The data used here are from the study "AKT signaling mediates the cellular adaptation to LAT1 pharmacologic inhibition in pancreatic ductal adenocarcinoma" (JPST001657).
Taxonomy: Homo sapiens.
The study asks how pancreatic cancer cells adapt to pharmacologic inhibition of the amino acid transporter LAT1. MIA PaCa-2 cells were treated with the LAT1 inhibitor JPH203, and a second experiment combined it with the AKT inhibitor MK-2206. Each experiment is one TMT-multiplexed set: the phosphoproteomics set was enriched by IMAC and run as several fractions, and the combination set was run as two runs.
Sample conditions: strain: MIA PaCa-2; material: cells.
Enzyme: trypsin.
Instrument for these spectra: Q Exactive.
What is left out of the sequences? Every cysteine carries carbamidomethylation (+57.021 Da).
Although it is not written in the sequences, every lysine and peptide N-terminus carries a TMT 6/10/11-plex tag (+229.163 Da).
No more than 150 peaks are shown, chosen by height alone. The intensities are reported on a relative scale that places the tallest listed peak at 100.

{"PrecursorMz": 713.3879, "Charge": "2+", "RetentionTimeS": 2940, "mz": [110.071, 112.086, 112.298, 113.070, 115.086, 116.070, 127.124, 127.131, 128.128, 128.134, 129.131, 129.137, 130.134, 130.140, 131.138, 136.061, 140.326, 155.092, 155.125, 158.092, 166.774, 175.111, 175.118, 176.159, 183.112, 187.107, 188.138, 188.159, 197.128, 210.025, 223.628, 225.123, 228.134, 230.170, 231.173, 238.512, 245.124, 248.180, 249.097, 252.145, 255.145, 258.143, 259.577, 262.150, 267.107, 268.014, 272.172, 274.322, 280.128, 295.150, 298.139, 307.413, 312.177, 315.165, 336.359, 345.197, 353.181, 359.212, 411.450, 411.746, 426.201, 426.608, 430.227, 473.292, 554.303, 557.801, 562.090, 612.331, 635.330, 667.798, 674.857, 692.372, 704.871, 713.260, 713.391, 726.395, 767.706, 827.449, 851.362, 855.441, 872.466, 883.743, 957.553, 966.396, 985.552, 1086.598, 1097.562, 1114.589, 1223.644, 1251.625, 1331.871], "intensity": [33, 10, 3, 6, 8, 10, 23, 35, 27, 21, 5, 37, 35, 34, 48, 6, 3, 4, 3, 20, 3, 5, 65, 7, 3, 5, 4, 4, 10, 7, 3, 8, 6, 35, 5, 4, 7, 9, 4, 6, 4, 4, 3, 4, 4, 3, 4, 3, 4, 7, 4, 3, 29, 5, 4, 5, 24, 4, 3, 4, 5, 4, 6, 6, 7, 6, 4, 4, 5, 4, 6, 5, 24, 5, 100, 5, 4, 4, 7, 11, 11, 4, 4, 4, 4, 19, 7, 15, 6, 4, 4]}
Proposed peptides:
#1 ERVEELEHR (probable)
PTMs: only the fixed ones
Calculated mass: 1424.7575 Da
Precursor mass error: +2.6 ppm
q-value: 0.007
Source protein: Golgin subfamily A member 2 (GOLGA2, Q08379)
Location: 824-832
Observed mass: 1424.761 Da
Order not shown by the fragments: R2-E5
Assignments: 175.118 y1 | 131.138 reporter ion | 129.137 reporter ion | 130.134 reporter ion | 230.170 intact tag | 127.131 reporter ion | 130.140 reporter ion | 110.071 immonium H | 312.177 y2 | 128.128 reporter ion | 704.871 precursor-17^2 | 127.124 reporter ion | 128.134 reporter ion | 158.092 y1-17 | 1086.598 a7 | 1114.589 b7 | 872.466 b5 | 855.441 b5-17 | 112.086 immonium R-17 | 1097.562 b7-17 | 295.150 y2-17 | 554.303 y4 | 557.801 b7^2 | 231.173 intact tag M+1 | 129.131 reporter ion | 726.395 b4-17 | 957.553 a6 | 359.212 b1 | 985.552 b6